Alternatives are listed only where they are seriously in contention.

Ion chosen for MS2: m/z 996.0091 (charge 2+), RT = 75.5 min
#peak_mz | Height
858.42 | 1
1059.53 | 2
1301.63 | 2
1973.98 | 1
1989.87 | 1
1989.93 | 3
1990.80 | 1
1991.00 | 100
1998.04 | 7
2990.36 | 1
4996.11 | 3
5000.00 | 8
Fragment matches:
- b(9), 1059.53
- b(11) +NQ, 1301.63
- precursor, 1991.00
Peptide: RFDNLQADVNQVVDVMK [low, 60%]

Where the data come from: Derived from Adineta vaga. Soluble protein extraction by Dounce lysis, dialysis, FASP tryptic digestion, nanoUHPLC (C18 25 cm) on timsTOF Pro (Bruker) nanoLC-MS/MS. Proteolytic enzyme: trypsin. Mass spectrometer: timsTOF Pro.